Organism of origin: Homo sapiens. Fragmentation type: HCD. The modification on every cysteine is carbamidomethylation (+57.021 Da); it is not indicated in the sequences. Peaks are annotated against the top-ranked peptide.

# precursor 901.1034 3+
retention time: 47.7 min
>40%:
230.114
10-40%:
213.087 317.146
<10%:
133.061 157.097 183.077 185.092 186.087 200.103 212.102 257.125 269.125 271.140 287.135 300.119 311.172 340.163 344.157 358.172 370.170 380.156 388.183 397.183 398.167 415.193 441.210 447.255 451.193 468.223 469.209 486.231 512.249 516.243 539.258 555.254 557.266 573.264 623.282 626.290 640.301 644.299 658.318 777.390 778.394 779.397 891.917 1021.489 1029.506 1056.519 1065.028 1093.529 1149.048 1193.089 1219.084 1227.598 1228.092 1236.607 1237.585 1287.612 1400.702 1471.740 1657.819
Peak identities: 133.061 y1, 157.097 internal SP-CO, 183.077 b2-NH3, 185.092 internal SP, 186.087 internal GQ, 200.103 b2, 212.102 y2-H2O, 213.087 y2-NH3, 230.114 y2, 257.125 internal AGQ, 269.125 internal QAS-H2O, 271.140 b3, 287.135 internal QAS, 300.119 y3-NH3, 311.172 internal PVN, 317.146 y3, 340.163 b4-H2O, 344.157 internal GQAS, 358.172 b4, 370.170 y4-H2O, 388.183 y4, 415.193 internal QASQ, 468.223 b5-H2O, 469.209 b5-NH3, 486.231 b5, 516.243 y5, 539.258 b6-H2O, 555.254 y6-H2O, 557.266 b6, 573.264 y6, 626.290 y7-H2O, 640.301 b7-H2O, 644.299 y7, 658.318 b7, 1029.506 b19++, 1056.519 b20-NH3++, 1065.028 b20++, 1093.529 b21++, 1149.048 b22-NH3++, 1193.089 b23++, 1227.598 b24-H2O++, 1228.092 b24-NH3++, 1236.607 b24++
Candidates:
- AQASQATPVNLTNHSYFNLAGQASPN (0.99)
PTMs: none
Molecular formula: C116H177N35O40
Error: -0.3 ppm
Bonds covered: 13 of 25
Source protein: Galactose mutarotase (GALM, Q96C23)
Residues whose order the peaks leave open: A1-Q2, P8-L19